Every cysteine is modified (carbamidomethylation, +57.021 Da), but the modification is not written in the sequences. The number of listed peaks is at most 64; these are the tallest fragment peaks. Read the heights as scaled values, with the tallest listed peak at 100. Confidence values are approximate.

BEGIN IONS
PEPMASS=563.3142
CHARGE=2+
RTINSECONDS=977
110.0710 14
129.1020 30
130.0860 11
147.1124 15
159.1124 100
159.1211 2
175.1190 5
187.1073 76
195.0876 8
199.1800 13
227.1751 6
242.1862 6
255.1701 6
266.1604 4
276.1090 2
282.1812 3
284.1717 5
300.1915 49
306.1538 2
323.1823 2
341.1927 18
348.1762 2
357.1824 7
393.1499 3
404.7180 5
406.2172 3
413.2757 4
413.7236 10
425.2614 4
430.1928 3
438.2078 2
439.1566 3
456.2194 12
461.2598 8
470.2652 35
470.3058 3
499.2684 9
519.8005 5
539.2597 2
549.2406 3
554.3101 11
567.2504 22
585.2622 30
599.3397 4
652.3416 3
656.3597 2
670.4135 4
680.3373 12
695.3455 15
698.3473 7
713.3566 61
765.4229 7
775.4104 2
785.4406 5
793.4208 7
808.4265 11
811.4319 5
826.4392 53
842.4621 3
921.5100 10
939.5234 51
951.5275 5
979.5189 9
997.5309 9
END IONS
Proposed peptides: {"SVLLKEDGHK": "99%"}
Mods: none | Molecular formula: C49H84N14O16 | Monoisotopic mass: 1124.6190 Da | Intensity explained: 88% | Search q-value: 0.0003 | Stretches of unproven order: none
Explained peaks: 147.1124 y1 | 284.1717 y2 | 341.1927 y3 | 456.2194 y4 | 585.2622 y5 | 713.3566 y6 | 357.1824 y6^2 | 826.4392 y7 | 413.7236 y7^2 | 939.5234 y8 | 470.2652 y8^2 | 519.8005 y9^2 | 187.1073 b2 | 300.1915 b3 | 413.2757 b4 | 670.4135 b6 | 785.4406 b7 | 842.4621 b8 | 979.5189 b9 | 129.1020 y1-H2O | 130.0860 y1-NH3 | 266.1604 y2-H2O | 323.1823 y3-H2O | 438.2078 y4-H2O | 567.2504 y5-H2O | 695.3455 y6-H2O | 348.1762 y6-H2O^2 | 808.4265 y7-H2O | 404.7180 y7-H2O^2 | 921.5100 y8-H2O | 461.2598 y8-H2O^2 | 282.1812 b3-H2O | 159.1124 a2 | 951.5275 a9 | 554.3101 precursor-H2O^2 | 195.0876 internal GH | 199.1800 internal LL-CO | 227.1751 internal LL | 242.1862 internal LK | 430.1928 internal KEDG | 439.1566 internal EDGH | 110.0710 imm H

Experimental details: Sample details: organism: Brassica napus; material: rapeseed protein isolate; extract: alkaline extraction, acid precipitation, soluble at pH 7.2, ultrafiltration 3 kDa. Protease used: trypsin. Recorded with HCD fragmentation (instrument: Orbitrap Exploris 480).